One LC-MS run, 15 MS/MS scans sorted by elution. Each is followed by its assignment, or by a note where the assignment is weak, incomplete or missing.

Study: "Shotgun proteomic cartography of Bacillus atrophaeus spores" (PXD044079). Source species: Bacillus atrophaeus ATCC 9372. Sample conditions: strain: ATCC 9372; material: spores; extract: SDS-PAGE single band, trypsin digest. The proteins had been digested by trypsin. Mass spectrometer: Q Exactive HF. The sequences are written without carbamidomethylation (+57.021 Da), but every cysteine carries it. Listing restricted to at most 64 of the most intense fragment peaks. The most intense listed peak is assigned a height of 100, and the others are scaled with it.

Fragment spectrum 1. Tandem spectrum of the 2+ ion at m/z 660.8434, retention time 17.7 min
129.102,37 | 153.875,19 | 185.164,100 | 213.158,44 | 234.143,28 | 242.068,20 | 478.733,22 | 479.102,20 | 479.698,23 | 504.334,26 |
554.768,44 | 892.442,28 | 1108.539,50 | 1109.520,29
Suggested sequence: LVTDKETHYSK
Estimated confidence: fairly high, 90%
Elemental formula: C58H93N15O20
Monoisotopic mass: 1319.6721 Da
Precursor mass error: +0.1 ppm
Explained intensity: 68%
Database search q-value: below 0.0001
Peak assignments: 185.16 (a2), 1108.54 (y9), 554.77 (y9++), 213.16 (b2), 129.10 (y1-H2O), 892.44 (y7), 234.14 (y2)

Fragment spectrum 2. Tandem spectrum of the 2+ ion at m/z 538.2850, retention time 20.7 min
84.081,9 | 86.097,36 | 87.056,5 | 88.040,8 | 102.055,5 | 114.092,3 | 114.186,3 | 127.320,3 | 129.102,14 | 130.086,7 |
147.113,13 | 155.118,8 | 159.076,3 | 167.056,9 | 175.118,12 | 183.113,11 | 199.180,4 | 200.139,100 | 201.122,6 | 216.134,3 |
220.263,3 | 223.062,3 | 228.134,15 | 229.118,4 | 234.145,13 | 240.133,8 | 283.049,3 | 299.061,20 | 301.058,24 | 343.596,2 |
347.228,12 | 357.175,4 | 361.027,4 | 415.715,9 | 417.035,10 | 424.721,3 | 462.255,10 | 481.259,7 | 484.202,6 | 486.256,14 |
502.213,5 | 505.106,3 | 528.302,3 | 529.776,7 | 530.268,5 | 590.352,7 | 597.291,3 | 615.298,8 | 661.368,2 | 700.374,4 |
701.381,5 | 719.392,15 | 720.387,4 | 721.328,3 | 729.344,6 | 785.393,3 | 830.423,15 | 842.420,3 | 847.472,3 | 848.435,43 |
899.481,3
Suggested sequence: NIEEKDISK
Estimated confidence: high, 99%
Elemental formula: C45H78N12O18
Monoisotopic mass: 1074.5557 Da
Precursor mass error: -0.2 ppm
Explained intensity: 71%
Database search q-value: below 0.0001
Peak assignments: 200.14 (a2), 848.44 (y7), 86.10 (imm L/I), 830.42 (y7-H2O), 228.13 (b2), 719.39 (y6), 486.26 (int EKDI), 129.10 (y1-H2O), 234.15 (y2), 147.11 (y1), 347.23 (y3), 183.11 (int IS-H2O), 462.26 (y4), 84.08 (imm K-NH3), 415.72 (y7-H2O++), 88.04 (imm D), 130.09 (y1-NH3), 529.78 (precursor-NH3++), 590.35 (y5), 481.26 (y8++), 201.12 (int IS), 729.34 (b6), 701.38 (y6-H2O), 87.06 (a1), 502.21 (int EEKD), 102.06 (imm E), 229.12 (int DI), 357.18 (b3), 597.29 (b5-NH3), 216.13 (y2-H2O), 424.72 (y7++), 842.42 (b7)

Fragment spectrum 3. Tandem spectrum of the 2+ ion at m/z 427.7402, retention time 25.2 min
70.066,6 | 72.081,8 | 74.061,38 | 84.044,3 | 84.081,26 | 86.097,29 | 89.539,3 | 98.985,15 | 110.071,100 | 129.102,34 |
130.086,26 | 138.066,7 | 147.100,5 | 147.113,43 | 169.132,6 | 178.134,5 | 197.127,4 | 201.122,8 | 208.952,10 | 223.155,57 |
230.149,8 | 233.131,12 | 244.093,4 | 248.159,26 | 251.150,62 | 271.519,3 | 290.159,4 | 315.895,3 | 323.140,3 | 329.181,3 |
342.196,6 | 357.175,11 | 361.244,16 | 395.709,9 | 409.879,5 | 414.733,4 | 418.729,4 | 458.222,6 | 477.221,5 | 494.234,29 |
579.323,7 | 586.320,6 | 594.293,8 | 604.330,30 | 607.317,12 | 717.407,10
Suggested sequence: HLGADLTK
Estimated confidence: high, 99%
Elemental formula: C37H63N11O12
Monoisotopic mass: 853.4658 Da
Precursor mass error: +0.1 ppm
Explained intensity: 80%
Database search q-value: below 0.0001
Peak assignments: 110.07 (imm H), 251.15 (b2), 223.16 (a2), 147.11 (y1), 74.06 (imm T), 129.10 (y1-H2O), 604.33 (y6), 494.23 (b5), 86.10 (imm L/I), 84.08 (imm K-NH3), 130.09 (y1-NH3), 248.16 (y2), 361.24 (y3), 607.32 (b6), 357.18 (int LGAD), 717.41 (y7), 230.15 (y2-H2O), 579.32 (a6), 586.32 (y6-H2O), 244.09 (int GAD), 418.73 (precursor-H2O++), 290.16 (b3-H2O)

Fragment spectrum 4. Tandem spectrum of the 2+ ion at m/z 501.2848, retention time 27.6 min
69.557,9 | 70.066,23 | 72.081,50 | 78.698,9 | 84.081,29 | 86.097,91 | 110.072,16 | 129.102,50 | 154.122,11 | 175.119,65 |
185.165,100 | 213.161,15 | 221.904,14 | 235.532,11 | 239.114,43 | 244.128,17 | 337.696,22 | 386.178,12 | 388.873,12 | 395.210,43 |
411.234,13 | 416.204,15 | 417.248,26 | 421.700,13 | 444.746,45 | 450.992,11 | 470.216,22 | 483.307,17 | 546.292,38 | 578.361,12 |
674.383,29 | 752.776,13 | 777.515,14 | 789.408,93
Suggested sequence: LVDKELER
Estimated confidence: high, 99%
Elemental formula: C43H76N12O15
Monoisotopic mass: 1000.5553 Da
Precursor mass error: -0.3 ppm
Explained intensity: 66%
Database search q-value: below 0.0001
Peak assignments: 185.17 (a2), 789.41 (y6), 86.10 (imm L/I), 175.12 (y1), 72.08 (imm V), 444.75 (y7++), 395.21 (y6++), 546.29 (y4), 674.38 (y5), 84.08 (imm K-NH3), 417.25 (y3), 337.70 (y5++), 244.13 (int DK), 213.16 (b2)

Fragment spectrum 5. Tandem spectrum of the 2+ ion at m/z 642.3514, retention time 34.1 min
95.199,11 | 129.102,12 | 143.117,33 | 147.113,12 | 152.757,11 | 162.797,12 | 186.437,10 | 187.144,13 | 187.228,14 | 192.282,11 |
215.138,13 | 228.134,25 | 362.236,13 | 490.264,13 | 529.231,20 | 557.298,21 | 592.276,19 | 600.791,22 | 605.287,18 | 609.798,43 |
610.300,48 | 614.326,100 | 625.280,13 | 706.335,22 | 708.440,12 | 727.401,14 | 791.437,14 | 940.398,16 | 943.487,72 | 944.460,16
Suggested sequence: GLGISEDLHSKK
Estimated confidence: fairly high, 90%
Elemental formula: C55H94N16O19
Monoisotopic mass: 1282.6881 Da
Precursor mass error: +0.1 ppm
Explained intensity: 30%
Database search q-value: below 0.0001
Peak assignments: 943.49 (y8), 143.12 (a2), 228.13 (b3), 557.30 (b6), 727.40 (y6), 362.24 (y3), 147.11 (y1), 129.10 (y1-H2O)
Further peaks fit a co-eluting peptide: ITESM(+15.99)TDDSIR [z=2] - 215.14 (b2), 490.26 (y4), 605.29 (y5), 706.34 (y6), 940.40 (y8)

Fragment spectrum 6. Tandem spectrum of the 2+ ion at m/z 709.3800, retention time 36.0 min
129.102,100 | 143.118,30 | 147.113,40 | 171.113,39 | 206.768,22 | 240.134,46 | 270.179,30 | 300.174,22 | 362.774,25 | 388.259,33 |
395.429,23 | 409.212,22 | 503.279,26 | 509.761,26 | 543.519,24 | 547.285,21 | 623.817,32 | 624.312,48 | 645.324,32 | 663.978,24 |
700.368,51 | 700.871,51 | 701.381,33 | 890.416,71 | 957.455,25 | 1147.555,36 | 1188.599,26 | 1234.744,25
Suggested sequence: KTDDDKLVDGAIK
Estimated confidence: fairly high, 90%
Elemental formula: C60H104N16O23
Monoisotopic mass: 1416.7460 Da
Precursor mass error: -0.4 ppm
Explained intensity: 36%
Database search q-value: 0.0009
Peak assignments: 129.10 (y1-H2O), 700.87 (precursor-NH3++), 700.37 (precursor-H2O++), 147.11 (y1), 388.26 (y4), 645.32 (y12++), 1188.60 (y11), 503.28 (y5)

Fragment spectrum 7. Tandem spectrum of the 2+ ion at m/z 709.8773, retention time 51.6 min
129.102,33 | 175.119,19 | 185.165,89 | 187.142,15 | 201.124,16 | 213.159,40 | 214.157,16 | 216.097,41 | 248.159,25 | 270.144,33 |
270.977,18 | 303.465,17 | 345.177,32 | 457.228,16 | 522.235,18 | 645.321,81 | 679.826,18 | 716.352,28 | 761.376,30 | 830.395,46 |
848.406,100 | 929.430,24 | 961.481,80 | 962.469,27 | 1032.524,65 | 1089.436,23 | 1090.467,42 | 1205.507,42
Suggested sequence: ISSVAISGNENVTK
Estimated confidence: fairly high, 90%
Elemental formula: C59H103N17O23
Monoisotopic mass: 1417.7413 Da
Precursor mass error: -0.9 ppm
Explained intensity: 44%
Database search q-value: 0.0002
Peak assignments: 848.41 (y8), 961.48 (y9), 1032.52 (y10), 830.40 (y8-H2O), 129.10 (y1-H2O), 270.14 (b3-H2O), 345.18 (int SSVA), 761.38 (y7), 248.16 (y2), 201.12 (b2)

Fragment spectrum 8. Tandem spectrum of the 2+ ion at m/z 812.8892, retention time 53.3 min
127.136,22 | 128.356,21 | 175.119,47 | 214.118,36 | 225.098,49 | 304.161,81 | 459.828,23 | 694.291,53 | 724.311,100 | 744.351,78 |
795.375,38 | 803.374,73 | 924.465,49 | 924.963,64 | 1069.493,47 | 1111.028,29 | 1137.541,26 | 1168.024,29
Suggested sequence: HSALFSTHPDLDER
Estimated confidence: fairly high, 90%
Elemental formula: C70H105N21O24
Monoisotopic mass: 1623.7641 Da
Precursor mass error: -0.2 ppm
Explained intensity: 35%
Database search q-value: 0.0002
Peak assignments: 304.16 (y2), 744.35 (y6), 225.10 (b2), 175.12 (y1), 1069.49 (y9)

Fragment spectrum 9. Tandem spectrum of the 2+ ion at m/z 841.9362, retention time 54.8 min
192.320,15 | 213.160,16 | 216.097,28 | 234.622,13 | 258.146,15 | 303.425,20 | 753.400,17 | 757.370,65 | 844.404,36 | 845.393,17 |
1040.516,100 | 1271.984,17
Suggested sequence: VLNTNTPVSPPASEEK
Estimated confidence: fairly high, 90%
Elemental formula: C72H119N19O27
Monoisotopic mass: 1681.8523 Da
Precursor mass error: +3.3 ppm
Explained intensity: 73%
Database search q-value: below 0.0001
Peak assignments: 1040.52 (y10), 757.37 (y7), 844.40 (y8), 216.10 (int NT), 213.16 (b2), 258.15 (y2-H2O)

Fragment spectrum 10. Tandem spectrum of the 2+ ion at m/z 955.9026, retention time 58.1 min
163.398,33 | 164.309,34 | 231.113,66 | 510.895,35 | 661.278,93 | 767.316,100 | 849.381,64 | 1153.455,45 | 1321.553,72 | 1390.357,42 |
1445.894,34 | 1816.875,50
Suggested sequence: FTEPDPAEETM(+15.99)AEDGQK
Estimated confidence: low, 60%
Peak assignments: 767.32 (y14++), 661.28 (y12++), 1321.55 (y12), 231.11 (b2-H2O), 1153.46 (y10)

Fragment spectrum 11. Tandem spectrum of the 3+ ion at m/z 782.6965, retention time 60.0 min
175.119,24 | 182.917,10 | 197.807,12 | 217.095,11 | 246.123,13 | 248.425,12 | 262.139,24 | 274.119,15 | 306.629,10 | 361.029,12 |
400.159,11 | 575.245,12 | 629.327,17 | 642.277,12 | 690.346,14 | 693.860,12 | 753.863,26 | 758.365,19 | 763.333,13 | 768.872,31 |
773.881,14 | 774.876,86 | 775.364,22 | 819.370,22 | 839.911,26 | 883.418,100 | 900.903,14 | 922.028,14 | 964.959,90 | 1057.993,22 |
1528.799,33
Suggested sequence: SGSWYSYEEERLGQGRENAK
Estimated confidence: fairly high, 90%
Elemental formula: C100H148N30O36
Monoisotopic mass: 2345.0673 Da
Precursor mass error: +0.2 ppm
Explained intensity: 39%
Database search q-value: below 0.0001
Peak assignments: 883.42 (y15++), 964.96 (y16++), 839.91 (y14++), 1057.99 (y17++), 758.37 (y13++), 629.33 (y11++), 693.86 (y12++), 400.16 (b4-H2O)

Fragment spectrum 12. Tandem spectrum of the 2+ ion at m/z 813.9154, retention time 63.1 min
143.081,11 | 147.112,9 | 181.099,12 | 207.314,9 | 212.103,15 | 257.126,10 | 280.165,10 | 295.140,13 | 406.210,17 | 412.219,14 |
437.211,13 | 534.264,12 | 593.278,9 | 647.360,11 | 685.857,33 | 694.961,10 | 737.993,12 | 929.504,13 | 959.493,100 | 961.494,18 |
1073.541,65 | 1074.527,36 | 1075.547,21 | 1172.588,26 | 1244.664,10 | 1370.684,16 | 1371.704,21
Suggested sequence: AANPTVNPNTLQAGMK
Estimated confidence: high, 99%
Elemental formula: C68H115N21O23S
Monoisotopic mass: 1625.8195 Da
Precursor mass error: -2.0 ppm
Explained intensity: 68%
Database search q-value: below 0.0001
Peak assignments: 959.49 (y9), 1073.54 (y10), 685.86 (y13++), 1172.59 (y11), 1075.55 (b11-H2O), 406.21 (y4), 1370.68 (y13), 212.10 (int NP), 412.22 (int NPTV), 437.21 (b5-H2O), 534.26 (y5), 647.36 (y6), 143.08 (b2), 257.13 (b3), 147.11 (y1)

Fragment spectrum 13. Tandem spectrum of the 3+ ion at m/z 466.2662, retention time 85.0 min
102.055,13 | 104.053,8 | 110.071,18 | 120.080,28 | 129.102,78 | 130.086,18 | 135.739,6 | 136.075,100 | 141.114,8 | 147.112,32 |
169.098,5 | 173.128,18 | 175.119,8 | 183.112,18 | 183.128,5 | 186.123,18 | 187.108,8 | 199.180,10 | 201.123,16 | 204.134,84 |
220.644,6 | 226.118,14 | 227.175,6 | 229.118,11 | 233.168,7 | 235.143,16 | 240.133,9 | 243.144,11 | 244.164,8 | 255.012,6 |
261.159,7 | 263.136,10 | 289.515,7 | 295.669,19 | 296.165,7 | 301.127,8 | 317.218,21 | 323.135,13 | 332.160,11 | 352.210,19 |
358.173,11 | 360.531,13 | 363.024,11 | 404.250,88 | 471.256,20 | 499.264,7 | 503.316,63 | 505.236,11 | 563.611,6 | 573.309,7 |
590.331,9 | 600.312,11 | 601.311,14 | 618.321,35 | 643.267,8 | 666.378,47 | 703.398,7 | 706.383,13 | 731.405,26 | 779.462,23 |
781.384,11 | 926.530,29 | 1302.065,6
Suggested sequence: LDNKFIYVSLGK
Estimated confidence: high, 99%
Elemental formula: C66H105N15O18
Monoisotopic mass: 1395.7762 Da
Precursor mass error: +0.4 ppm
Explained intensity: 70%
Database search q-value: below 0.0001
Peak assignments: 136.08 (imm Y), 404.25 (y4), 204.13 (y2), 129.10 (y1-H2O), 503.32 (y5), 666.38 (y6), 618.32 (b5), 147.11 (y1), 926.53 (y8), 120.08 (imm F), 731.41 (b6), 779.46 (y7), 317.22 (y3), 471.26 (b4), 186.12 (y2-H2O), 130.09 (y1-NH3), 201.12 (a2), 235.14 (int YV-CO), 229.12 (b2), 600.31 (b5-H2O), 358.17 (int DNK), 505.24 (int DNKF), 243.14 (int NK), 263.14 (int YV), 590.33 (a5), 187.11 (y2-NH3), 261.16 (int FI)

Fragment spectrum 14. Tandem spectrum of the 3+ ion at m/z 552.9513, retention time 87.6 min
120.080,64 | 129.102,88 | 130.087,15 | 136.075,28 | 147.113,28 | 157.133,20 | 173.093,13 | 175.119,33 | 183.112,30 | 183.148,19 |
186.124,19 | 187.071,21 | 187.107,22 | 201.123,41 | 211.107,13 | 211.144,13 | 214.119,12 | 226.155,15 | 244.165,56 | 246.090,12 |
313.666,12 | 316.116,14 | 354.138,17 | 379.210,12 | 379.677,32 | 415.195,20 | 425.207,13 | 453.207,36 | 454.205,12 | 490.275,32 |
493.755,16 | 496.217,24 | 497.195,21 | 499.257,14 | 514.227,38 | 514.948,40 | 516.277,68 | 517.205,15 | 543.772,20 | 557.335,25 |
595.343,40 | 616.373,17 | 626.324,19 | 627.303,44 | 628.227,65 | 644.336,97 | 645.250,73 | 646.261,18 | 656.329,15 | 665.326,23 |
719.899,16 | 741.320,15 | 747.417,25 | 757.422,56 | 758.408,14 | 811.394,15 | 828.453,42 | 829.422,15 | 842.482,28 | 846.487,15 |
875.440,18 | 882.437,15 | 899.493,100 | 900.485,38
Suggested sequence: QAAENMIAAIQGNTPK
Estimated confidence: high, 99%
Elemental formula: C69H117N21O24S
Monoisotopic mass: 1655.8301 Da
Precursor mass error: +1.2 ppm
Explained intensity: 41%
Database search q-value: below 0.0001
Peak assignments: 899.49 (y9), 644.34 (y6), 129.10 (y1-H2O), 516.28 (y5), 244.17 (y2), 757.42 (y7), 627.30 (y6-NH3), 828.45 (y8), 514.23 (b5), 147.11 (y1), 496.22 (b5-H2O), 497.20 (b5-NH3), 626.32 (y6-H2O), 130.09 (y1-NH3), 226.16 (y2-H2O), 741.32 (b7-NH3), 499.26 (y5-NH3), 313.67 (y6-H2O++), 379.21 (y7++)

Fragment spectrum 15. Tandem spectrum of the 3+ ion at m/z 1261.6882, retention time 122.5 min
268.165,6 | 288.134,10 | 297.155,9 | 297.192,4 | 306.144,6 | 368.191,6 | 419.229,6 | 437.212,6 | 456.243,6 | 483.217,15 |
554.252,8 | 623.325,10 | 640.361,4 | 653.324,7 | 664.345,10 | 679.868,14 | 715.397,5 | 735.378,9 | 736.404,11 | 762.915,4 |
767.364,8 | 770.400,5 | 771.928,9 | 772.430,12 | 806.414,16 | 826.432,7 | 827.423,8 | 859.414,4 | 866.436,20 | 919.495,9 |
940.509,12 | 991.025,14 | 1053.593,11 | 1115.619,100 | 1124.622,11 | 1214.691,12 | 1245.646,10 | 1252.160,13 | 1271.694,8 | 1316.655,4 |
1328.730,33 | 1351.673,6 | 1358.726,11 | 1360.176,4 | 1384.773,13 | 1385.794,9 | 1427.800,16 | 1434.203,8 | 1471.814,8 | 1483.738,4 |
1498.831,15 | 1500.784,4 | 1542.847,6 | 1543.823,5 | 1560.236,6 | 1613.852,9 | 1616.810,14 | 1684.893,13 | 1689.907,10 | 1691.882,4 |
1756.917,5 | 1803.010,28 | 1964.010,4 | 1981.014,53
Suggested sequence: GTFLPAKGESSLGLIAFIPQAADAVNVPVIAAGGIFDR
Estimated confidence: high, 99%
Elemental formula: C174H276N44O50
Monoisotopic mass: 3782.0407 Da
Precursor mass error: +0.5 ppm
Explained intensity: 63%
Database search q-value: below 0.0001
Peak assignments: 1115.62 (y11), 1328.73 (y13), 1803.01 (b18), 1427.80 (y14), 806.41 (y8), 483.22 (int PQAAD), 1498.83 (y15), 679.87 (b14++), 991.03 (y20++), 1684.89 (y17), 1214.69 (y12), 772.43 (b8), 1358.73 (b14), 736.40 (b15++), 288.13 (b3-H2O), 623.33 (b13++), 664.35 (y6), 1689.91 (b17), 1245.65 (b13), 297.16 (int PQA), 1613.85 (y16), 919.50 (y9), 771.93 (b16++), 735.38 (y7), 554.25 (int PQAADA), 1471.81 (b15), 419.23 (b4), 306.14 (b3), 368.19 (y7++), 437.21 (y3), 1542.85 (b16), 762.92 (b16-H2O++), 297.19 (int PAK), 1964.01 (y20-NH3)